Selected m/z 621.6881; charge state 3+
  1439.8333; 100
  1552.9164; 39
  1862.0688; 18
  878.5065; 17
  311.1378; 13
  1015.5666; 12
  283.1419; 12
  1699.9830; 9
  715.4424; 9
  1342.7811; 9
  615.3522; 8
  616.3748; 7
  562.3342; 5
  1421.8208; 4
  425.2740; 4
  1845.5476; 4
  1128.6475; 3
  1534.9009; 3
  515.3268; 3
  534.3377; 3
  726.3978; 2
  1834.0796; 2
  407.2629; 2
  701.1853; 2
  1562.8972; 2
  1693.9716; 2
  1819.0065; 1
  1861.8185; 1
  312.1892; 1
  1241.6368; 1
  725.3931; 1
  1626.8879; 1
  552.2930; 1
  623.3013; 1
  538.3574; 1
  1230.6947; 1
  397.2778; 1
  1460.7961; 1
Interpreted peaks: {"y4": 515.3268, "y5 +T": 616.3748, "y6 +V": 715.4424, "y7 +Y": 878.5065, "y8 +H": 1015.5666, "y9 +L": 1128.6475, "y10^2 +T": 615.3522, "y11 +I": 1342.7811, "y12 +P": 1439.8333, "y13 +L": 1552.9164, "y14 +F": 1699.9830, "b2 +YF": 311.1378, "y12-H2O": 1421.8208, "y13-H2O": 1534.9009, "a2": 283.1419, "internal PIT": 312.1892, "internal LPIT": 425.2740, "internal PITLH": 562.3342, "internal PITLHY": 725.3931}
Leading candidate: YFLPITLHYVTQVIR
Reliability: 99%
Other possibilities: none in contention
Molecular formula: C91H139N21O21
Theoretical neutral mass: 1862.0454 Da
Mass error: -1.6 ppm
Share of listed intensity explained: 84%
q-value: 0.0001
From protein: Multifunctional protein CAD (Cad, B2RQC6)
Protein's organism: Mus musculus
Precursor neutral mass: 1862.042 Da
Peptide ends: one end was not made by the enzyme
Residues whose order the peaks leave open: Q12-R15

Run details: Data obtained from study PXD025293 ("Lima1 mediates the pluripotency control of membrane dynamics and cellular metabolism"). The sample was obtained from Mus musculus. The sample: treatment: proximity-dependent biotinylation of Lima1 interactors; extract: anti-biotin antibody enrichment of biotinylated peptides. Proteins were subjected to digestion with trypsin. Acquisition instrument: timsTOF Pro. Fragments with a clear isotope pattern were recalculated as singly charged ions.